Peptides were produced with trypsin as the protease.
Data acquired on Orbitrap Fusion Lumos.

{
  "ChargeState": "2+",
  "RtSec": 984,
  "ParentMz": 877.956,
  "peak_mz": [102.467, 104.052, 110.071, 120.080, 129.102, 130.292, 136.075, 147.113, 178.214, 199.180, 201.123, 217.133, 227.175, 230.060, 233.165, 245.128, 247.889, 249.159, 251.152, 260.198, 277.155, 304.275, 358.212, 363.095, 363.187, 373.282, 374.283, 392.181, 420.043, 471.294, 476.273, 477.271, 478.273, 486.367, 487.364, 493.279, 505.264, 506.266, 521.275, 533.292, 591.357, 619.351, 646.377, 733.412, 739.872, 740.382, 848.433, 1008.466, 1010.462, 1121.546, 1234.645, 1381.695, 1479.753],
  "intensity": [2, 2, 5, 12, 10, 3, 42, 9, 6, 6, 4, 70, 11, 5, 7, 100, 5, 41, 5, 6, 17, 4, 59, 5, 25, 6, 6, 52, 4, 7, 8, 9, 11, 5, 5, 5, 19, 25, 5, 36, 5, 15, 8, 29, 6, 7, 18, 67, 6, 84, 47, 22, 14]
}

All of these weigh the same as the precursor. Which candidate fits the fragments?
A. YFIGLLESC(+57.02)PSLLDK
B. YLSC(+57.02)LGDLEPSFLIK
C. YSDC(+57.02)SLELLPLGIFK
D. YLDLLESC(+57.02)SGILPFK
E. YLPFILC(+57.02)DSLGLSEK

YLPFILC(+57.02)DSLGLSEK (E). Tally of matched b and y ions: 1 for A, 5 for B, 1 for C, 5 for D and 14 for E.

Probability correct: 99%
Interpreted peaks: imm. F = 120.08; y1-H2O = 129.10; imm. Y = 136.08; y1 = 147.11; IL-CO internal = 199.18; SL internal = 201.12; PF-CO internal = 217.13; IL internal = 227.18; PF internal = 245.13; a2 = 249.16; b2 = 277.16; LPF internal = 358.21; C(+57.02)DS internal = 363.10; y3 = 363.19; LPFI internal = 471.29; y4 = 476.27; a4 = 493.28; b4 = 521.28; y5 = 533.29; y6 = 646.38; y7 = 733.41; y8 = 848.43; y9 = 1008.47; y10 = 1121.55; y11 = 1234.65; y12 = 1381.70; b13 = 1479.75